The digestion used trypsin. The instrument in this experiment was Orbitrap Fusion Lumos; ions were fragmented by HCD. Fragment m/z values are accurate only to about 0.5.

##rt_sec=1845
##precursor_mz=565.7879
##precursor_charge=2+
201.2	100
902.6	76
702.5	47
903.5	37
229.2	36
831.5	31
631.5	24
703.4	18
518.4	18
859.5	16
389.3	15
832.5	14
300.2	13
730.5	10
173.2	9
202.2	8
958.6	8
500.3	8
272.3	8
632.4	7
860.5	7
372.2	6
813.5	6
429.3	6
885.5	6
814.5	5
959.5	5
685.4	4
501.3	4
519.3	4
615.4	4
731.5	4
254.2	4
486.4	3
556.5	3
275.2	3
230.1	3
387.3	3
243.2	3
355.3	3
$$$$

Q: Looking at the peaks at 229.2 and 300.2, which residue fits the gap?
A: Delta = 71.0; match: alanine (A) (residue mass 71.0).

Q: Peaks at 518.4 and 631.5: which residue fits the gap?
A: The spacing comes out at 113.1. That corresponds to leucine or isoleucine (L/I), residue mass 113.1.

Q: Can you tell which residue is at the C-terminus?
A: K (lysine).

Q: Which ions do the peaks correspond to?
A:
275.2	y2
389.3	y3
518.4	y4
631.5	y5
702.5	y6
831.5	y7
902.6	y8
229.2	b2
300.2	b3
429.3	b4
372.2	y3-NH3
685.4	y6-NH3
813.5	y7-H2O
885.5	y8-NH3
201.2	a2
272.3	a3
519.3	y4 isotope
632.4	y5 isotope
703.4	y6 isotope
832.5	y7 isotope
903.5	y8 isotope

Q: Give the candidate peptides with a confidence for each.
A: DIAEALENQK (near certain)

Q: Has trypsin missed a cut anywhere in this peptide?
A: There are none.

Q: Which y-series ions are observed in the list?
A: y2, y3, y4, y5, y6, y7 and y8.